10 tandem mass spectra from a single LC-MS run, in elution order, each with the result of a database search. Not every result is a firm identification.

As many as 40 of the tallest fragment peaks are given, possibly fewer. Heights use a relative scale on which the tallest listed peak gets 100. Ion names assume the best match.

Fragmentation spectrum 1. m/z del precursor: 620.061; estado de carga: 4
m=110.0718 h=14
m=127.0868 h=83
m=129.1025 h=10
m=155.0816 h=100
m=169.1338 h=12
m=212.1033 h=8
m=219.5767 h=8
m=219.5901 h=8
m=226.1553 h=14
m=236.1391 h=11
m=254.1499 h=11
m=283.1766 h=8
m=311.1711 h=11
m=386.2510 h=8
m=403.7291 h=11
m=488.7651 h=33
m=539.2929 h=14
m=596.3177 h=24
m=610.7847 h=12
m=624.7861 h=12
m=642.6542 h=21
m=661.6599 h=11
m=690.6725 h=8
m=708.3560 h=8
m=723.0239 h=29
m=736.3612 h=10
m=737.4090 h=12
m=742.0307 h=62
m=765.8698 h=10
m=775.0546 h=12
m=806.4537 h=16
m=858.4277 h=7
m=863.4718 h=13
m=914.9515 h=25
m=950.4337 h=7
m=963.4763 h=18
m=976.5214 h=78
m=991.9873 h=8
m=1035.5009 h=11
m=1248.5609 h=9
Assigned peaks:
- imm. H, 110.0718
- a(2)+, 127.0868
- b(2)+, 155.0816
- a(3)+, 226.1553
- b(3)-H2O+, 236.1391
- b(3)+, 254.1499
- a(4)+, 283.1766
- b(4)+, 311.1711
- y(8)++, 403.7291
- y(10)++, 488.7651
- y(5)+, 539.2929
- y(6)+, 596.3177
- y(20)+++, 642.6542
- y(21)+++, 661.6599
- y(22)+++, 690.6725
- y(15)++, 708.3560
- y(23)+++, 723.0239
- y(24)+++, 742.0307
- y(16)++, 765.8698
- y(25)+++, 775.0546
- y(8)+, 806.4537
- y(18)++, 858.4277
- y(9)+, 863.4718
- y(19)++, 914.9515
- y(20)++, 963.4763
- y(10)+, 976.5214
- y(21)++, 991.9873
- y(22)++, 1035.5009
Possible identities:
#1 GPVGPSGPP[+15.9949]GKDGTSGHP[+15.9949]GPIGPP[+15.9949]GPR - medium

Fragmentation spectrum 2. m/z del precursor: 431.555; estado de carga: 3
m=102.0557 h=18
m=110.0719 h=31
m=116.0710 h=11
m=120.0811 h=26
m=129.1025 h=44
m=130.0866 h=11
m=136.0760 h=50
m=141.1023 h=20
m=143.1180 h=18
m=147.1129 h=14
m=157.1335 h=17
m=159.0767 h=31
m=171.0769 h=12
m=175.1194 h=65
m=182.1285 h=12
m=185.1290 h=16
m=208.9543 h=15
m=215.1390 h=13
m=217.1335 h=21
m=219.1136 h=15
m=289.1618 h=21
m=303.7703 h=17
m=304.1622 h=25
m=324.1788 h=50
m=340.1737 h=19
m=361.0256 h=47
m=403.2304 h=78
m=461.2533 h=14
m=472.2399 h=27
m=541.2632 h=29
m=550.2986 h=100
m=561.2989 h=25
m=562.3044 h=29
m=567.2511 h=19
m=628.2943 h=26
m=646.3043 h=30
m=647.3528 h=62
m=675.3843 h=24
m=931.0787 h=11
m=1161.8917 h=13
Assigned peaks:
- imm. E, 102.0557
- imm. F, 120.0811
- y(1)+, 175.1194
- y(2)+, 304.1622
- y(5)++, 324.1788
- y(3)+, 403.2304
- b(4)+, 472.2399
- b(5)-H2O+, 541.2632
- y(4)+, 550.2986
- b(6)-H2O+, 628.2943
- b(6)+, 646.3043
- y(5)+, 647.3528
Possible identities:
#1 K[+14.0157]EAESSPFVER - low
#2 KE[+14.0157]AESSPFVER - very low
#3 KEAE[+14.0157]SSPFVER - very low

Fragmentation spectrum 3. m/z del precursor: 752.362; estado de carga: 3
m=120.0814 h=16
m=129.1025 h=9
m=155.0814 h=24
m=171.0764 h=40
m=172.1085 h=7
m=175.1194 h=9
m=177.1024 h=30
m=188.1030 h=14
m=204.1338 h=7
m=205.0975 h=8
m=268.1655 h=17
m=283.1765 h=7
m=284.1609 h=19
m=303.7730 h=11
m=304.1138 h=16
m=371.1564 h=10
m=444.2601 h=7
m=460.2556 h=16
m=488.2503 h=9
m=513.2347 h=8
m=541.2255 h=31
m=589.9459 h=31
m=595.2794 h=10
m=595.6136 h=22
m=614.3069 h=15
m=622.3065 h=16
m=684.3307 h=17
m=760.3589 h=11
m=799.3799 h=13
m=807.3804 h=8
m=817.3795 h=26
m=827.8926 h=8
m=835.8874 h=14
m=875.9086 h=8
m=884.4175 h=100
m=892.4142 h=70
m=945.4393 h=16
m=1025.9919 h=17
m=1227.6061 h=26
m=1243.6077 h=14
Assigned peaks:
- imm. F, 120.0814
- internal-GP, 155.0814
- internal-P[+15.9949]G, 171.0764
- y(1)+, 175.1194
- a(2)+, 177.1024
- b(2)+, 205.0975
- internal-PGK, 283.1765
- internal-P[+15.9949]GL, 284.1609
- internal-PSGE, 371.1564
- a(5)+, 460.2556
- b(5)+, 488.2503
- internal-P[+15.9949]GPSGE, 541.2255
- y(13)++, 614.3069
- y(22)+++, 684.3307
- y(8)+, 760.3589
- y(17)++, 799.3799
- y(9)+, 817.3795
- y(18)++, 827.8926
- y(19)-NH3++, 875.9086
- y(19)++, 884.4175
- y(10)+, 945.4393
- y(22)++, 1025.9919
- y(13)+, 1227.6061
Possible identities:
#1 GFP[+15.9949]GLP[+15.9949]GPSGEPGKQGPSGASGER - very low
#2 GFP[+15.9949]GLPGPSGEP[+15.9949]GKQGPSGASGER - very low

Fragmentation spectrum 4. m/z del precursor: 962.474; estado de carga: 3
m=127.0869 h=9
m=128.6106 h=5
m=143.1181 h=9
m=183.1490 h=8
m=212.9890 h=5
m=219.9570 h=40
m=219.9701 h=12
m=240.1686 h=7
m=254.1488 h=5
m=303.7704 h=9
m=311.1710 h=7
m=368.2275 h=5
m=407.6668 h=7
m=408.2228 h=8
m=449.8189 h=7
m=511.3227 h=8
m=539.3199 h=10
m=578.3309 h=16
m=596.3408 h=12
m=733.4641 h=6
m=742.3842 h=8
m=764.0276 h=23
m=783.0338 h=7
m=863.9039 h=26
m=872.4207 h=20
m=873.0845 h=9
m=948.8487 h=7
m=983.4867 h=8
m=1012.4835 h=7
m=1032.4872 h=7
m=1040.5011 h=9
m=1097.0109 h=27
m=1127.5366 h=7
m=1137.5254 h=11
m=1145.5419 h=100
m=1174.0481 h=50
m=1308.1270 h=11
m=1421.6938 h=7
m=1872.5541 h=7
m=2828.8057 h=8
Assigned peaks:
- a(2)+, 143.1181
- b(3)-H2O+, 254.1488
- b(4)-H2O+, 311.1710
- b(5)-H2O+, 408.2228
- a(6)+, 511.3227
- b(6)+, 539.3199
- b(7)-H2O+, 578.3309
- b(7)+, 596.3408
- y(8)+, 742.3842
- y(19)++, 863.9039
- y(11)+, 983.4867
- y(12)+, 1040.5011
- y(25)++, 1097.0109
- y(13)+, 1127.5366
- y(26)++, 1145.5419
- y(27)++, 1174.0481
Possible identities:
#1 GLTGPIGPP[+15.9949]GPAGAP[+15.9949]GDKGESGPSGPAGP[+15.9949]TGAR - very low
#2 GLTGPIGPP[+15.9949]GPAGAP[+15.9949]GDKGESGPSGP[+15.9949]AGPTGAR - very low

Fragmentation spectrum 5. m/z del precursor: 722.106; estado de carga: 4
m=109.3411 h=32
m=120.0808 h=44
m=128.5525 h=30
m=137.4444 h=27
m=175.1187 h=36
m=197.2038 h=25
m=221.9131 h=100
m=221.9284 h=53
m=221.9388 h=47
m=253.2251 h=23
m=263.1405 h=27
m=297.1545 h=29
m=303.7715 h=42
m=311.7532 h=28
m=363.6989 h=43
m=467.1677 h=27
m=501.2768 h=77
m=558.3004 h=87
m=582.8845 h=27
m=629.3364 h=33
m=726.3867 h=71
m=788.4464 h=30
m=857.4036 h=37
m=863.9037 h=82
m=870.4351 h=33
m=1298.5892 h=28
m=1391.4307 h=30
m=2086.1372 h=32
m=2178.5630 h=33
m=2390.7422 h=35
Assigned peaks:
- y(1)+, 175.1187
- internal-PAGA, 297.1545
- y(8)++, 363.6989
- y(5)+, 501.2768
- y(6)+, 558.3004
- y(7)+, 629.3364
- y(8)+, 726.3867
- y(19)++, 863.9037
- y(10)+, 870.4351
Possible identities:
#1 GLTGPIGPP[+15.9949]GPAGAP[+15.9949]GDKGESGP[+15.9949]SGPAGPTGAR - very low

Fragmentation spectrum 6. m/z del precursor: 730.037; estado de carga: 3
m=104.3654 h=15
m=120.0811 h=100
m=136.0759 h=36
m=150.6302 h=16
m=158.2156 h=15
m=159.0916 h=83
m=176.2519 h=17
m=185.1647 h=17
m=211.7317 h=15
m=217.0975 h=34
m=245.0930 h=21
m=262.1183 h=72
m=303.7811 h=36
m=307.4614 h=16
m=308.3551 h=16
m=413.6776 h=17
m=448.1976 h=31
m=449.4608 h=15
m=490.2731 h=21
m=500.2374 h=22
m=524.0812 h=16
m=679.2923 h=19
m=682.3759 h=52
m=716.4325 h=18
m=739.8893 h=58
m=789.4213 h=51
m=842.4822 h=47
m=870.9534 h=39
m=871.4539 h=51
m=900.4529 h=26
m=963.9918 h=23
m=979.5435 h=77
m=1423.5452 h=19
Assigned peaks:
- imm. F, 120.0811
- imm. Y, 136.0759
- imm. W, 159.0916
- b(2)-NH3+, 245.0930
- b(2)+, 262.1183
- b(3)+, 448.1976
- y(8)++, 490.2731
- y(12)++, 682.3759
- y(13)++, 739.8893
- y(14)++, 789.4213
- y(7)+, 842.4822
- y(15)++, 870.9534
- y(15)++ 13C, 871.4539
- y(16)++, 963.9918
- y(8)+, 979.5435
Possible identities:
#1 FNWYVDGVEVHNAKTK[+27.9949]PR - very low
#2 FNWYVDGVEVHNAK[+27.9949]TKPR - very low

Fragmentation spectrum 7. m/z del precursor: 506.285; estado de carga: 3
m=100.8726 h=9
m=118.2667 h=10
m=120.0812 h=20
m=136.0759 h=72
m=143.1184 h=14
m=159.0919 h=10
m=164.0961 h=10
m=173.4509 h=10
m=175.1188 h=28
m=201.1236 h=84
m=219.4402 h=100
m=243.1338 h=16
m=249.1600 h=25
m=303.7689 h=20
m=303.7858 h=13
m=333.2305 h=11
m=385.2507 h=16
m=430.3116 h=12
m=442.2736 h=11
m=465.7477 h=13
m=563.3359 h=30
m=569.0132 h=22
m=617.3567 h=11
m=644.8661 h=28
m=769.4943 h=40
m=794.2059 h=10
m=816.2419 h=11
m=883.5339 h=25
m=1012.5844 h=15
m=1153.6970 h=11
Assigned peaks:
- imm. Y, 136.0759
- y(1)+, 175.1188
- a(2)+, 201.1236
- internal-LE, 243.1338
- y(6)++, 385.2507
- y(3)+, 430.3116
- y(7)++, 442.2736
- y(9)++, 563.3359
- y(10)++, 644.8661
- y(6)+, 769.4943
- y(7)+, 883.5339
- y(8)+, 1012.5844
Possible identities:
#1 DLYLENPEIK[+14.0157]IR - fairly high
Formula: C69H113N17O21; Calculated mass: 1515.8297 Da; Intensity explained: 53%; Backbone bonds with an ion: 7 of 11; Order not fixed by the main ion series: D1-L2, P7-I9, K10-I11

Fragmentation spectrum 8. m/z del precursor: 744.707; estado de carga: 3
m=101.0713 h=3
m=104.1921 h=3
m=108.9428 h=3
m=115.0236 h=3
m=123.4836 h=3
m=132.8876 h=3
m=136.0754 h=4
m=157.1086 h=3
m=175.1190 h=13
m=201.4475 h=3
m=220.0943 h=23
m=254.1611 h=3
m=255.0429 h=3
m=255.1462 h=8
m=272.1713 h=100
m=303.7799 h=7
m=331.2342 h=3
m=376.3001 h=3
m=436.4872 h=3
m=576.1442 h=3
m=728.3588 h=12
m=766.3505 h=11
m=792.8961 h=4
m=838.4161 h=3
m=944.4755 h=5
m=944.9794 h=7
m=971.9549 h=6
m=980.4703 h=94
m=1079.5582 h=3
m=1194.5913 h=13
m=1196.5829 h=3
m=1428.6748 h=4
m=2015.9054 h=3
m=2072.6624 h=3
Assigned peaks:
- imm. Q, 101.0713
- imm. Y, 136.0754
- y(1)-H2O+, 157.1086
- y(1)+, 175.1190
- y(2)-H2O+, 254.1611
- y(2)-NH3+, 255.1462
- y(2)+, 272.1713
- b(13)++, 792.8961
- b(7)+, 838.4161
- b(16)-NH3++, 971.9549
- b(16)++, 980.4703
- b(9)+, 1079.5582
- b(10)+, 1194.5913
- b(12)+, 1428.6748
Possible identities:
#1 RGQSFYVQIDFSRPYDPR at M+1 - fairly high
Formula: C101H147N29O29; Calculated mass: 2230.0919 Da; Intensity explained: 71%; Backbone bonds with an ion: 7 of 17; Order not fixed by the main ion series: R1-V7, Q8-I9, F11-S12, P14-D16

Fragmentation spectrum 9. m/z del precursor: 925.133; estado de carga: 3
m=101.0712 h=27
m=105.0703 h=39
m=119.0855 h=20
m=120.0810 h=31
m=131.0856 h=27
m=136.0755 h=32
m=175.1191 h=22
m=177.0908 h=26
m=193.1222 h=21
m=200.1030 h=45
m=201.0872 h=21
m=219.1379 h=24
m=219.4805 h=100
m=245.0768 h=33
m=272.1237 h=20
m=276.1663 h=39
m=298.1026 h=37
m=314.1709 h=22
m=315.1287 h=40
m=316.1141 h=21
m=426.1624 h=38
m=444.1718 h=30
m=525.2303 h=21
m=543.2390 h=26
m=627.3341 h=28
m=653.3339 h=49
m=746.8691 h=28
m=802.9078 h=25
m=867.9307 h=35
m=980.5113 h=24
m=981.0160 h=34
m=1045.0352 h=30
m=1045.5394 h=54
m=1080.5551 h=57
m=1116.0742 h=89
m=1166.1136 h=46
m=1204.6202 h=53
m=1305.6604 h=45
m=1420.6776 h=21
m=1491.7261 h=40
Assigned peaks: no assignments
Possible identities: unidentified

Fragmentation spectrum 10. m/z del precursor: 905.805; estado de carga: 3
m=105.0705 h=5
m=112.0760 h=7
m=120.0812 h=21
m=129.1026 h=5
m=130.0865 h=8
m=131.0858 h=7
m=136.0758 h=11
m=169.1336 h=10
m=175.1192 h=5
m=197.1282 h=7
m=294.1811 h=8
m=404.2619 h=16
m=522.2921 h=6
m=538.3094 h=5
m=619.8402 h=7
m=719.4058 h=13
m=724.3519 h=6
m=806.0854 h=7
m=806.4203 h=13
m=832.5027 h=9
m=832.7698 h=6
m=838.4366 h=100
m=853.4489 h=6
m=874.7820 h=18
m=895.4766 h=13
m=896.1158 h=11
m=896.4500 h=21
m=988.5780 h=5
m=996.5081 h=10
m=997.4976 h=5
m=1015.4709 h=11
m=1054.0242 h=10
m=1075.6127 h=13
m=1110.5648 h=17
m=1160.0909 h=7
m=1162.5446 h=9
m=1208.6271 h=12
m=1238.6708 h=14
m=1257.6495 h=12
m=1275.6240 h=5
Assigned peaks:
- imm. F, 120.0812
- imm. Y, 136.0758
- y(1)+, 175.1192
- internal-PPV, 294.1811
- y(3)+, 404.2619
- internal-PPVLD, 522.2921
- y(9)++, 538.3094
- y(10)++, 619.8402
- y(6)+, 719.4058
- y(21)+++, 806.0854
- y(21)+++ 13C, 806.4203
- y(7)+, 832.5027
- y(22)+++, 838.4366
- y(15)++, 895.4766
- y(8)+, 988.5780
- y(17)++, 996.5081
- y(18)++, 1054.0242
- y(9)+, 1075.6127
- y(19)++, 1110.5648
- y(20)++, 1160.0909
- y(21)++, 1208.6271
- y(10)+, 1238.6708
Possible identities:
#1 TTPPVLDSDGSFFLYSRLTVDK[+14.0157]SR - fairly high
Formula: C122H191N31O39; Calculated mass: 2714.3915 Da; Intensity explained: 67%; Backbone bonds with an ion: 14 of 23; Order not fixed by the main ion series: S8-D9, G10-L14, T19-D21, K22-S23

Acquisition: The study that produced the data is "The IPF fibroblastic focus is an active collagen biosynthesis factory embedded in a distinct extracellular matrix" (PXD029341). The sample derives from Homo sapiens. Recorded for this sample: material: lung tissue, laser capture microdissected; clinical group: idiopathic pulmonary fibrosis. The digest was prepared with trypsin. Acquisition: HCD on Q Exactive HF.